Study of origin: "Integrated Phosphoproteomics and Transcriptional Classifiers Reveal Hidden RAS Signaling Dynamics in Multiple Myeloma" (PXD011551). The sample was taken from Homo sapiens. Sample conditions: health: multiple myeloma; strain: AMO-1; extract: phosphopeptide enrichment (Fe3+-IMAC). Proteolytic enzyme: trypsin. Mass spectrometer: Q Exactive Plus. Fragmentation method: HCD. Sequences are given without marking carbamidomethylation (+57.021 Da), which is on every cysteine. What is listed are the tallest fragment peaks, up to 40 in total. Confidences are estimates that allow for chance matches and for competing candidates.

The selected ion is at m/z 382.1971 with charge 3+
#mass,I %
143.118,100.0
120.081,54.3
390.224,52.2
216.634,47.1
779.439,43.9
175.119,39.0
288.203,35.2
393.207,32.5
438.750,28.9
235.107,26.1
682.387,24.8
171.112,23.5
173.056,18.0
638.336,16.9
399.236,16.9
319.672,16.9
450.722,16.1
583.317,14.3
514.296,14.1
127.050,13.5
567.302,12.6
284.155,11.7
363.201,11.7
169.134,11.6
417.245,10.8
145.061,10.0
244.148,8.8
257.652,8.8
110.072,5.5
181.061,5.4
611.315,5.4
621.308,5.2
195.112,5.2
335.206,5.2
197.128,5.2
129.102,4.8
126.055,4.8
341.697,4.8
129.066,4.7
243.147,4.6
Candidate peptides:
* AVPPVS(ph)PELR: 0.99
Modified residues: phosphorylation on S6
Chemical formula: C48H82N13O17P
Explained intensity: 56%
From protein: Chromosome alignment-maintaining phosphoprotein 1 (CHAMP1, Q96JM3)
Location: 411-420
Protein's organism: Homo sapiens
Neutral mass: 1143.569 Da
Peak annotations:
mz,ion
175.119,y1
288.203,y2
417.245,y3
514.296,y4
257.652,y4++
171.112,b2
399.236,y3-H2O
583.317,y5-H3PO4
682.387,y6-H3PO4
341.697,y6-H3PO4++
779.439,y7-H3PO4
390.224,y7-H3PO4++
438.750,y8-H3PO4++
143.118,a2
169.134,internal VP-CO
195.112,internal PP
197.128,internal VP